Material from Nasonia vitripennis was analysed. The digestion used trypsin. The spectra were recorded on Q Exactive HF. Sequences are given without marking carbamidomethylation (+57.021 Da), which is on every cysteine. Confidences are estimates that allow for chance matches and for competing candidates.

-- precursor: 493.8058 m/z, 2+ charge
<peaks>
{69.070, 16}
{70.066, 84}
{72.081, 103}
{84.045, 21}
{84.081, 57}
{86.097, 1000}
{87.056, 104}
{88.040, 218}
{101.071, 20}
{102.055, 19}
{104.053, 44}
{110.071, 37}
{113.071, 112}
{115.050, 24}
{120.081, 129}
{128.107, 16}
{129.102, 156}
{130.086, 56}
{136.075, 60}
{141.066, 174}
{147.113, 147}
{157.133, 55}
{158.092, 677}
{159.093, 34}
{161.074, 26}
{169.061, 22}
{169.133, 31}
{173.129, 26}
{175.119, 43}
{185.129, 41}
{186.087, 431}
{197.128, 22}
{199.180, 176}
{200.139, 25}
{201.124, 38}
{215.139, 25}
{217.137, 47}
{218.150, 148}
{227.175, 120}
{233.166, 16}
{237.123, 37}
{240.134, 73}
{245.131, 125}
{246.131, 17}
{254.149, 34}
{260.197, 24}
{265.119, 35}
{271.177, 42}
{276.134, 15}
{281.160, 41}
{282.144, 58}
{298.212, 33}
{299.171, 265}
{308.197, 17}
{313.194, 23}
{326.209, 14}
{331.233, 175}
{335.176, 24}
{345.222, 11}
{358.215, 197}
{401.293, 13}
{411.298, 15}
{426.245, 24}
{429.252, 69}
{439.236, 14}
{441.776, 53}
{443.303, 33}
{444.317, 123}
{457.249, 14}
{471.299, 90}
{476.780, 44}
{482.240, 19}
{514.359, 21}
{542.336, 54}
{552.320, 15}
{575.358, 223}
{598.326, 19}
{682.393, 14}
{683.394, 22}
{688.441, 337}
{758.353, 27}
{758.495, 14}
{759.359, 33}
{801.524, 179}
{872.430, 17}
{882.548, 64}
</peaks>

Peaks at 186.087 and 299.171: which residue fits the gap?
The step is 113.084; leucine or isoleucine (L/I) has residue mass 113.084 and matches it.

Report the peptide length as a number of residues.
It has 9 residues.

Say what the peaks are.
| m/z | ion |
|---|---|
| 147.113 | y1 +K |
| 218.150 | y2 +A |
| 331.233 | y3 +L |
| 444.317 | y4 +I |
| 575.358 | y5 +M |
| 688.441 | y6 +L |
| 801.524 | y7 +L |
| 186.087 | b2 +NA |
| 299.171 | b3 +L |
| 129.102 | y1-H2O |
| 130.086 | y1-NH3 |
| 200.139 | y2-H2O |
| 201.124 | y2-NH3 |
| 169.061 | b2-NH3 |
| 281.160 | b3-H2O |
| 282.144 | b3-NH3 |
| 87.056 | a1 |
| 158.092 | a2 |
| 271.177 | a3 |
| 157.133 | internal-AL-CO |
| 185.129 | internal-AL |
| 199.180 | internal-LL-CO |
| 217.137 | internal-LM-CO |
| 227.175 | internal-LL |
| 245.131 | internal-LM |
| 298.212 | internal-ALL |
| 358.215 | internal-LLM |
| 429.252 | internal-ALLM |
| 471.299 | internal-LLMI |
| 84.081 | Imm-K-NH3 |
| 86.097 | Imm-L/I |
| 104.053 | Imm-M |
| 159.093 | a2+i |

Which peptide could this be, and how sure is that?
NALLMILAK [almost certain, 99%]

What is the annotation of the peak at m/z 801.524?
Ion y7 is the peak at m/z 801.524: the last 7 residues (LLMILAK), charge 1+.

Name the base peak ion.
The ion observed at m/z 86.097 is Imm-L/I. It represents the immonium ion of leucine or isoleucine.

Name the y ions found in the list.
y1, y2, y3, y4, y5, y6 and y7.

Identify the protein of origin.
K Homology domain-containing protein (A0A7M7HCV5), residues 200 to 208 (shared; other genes: 3).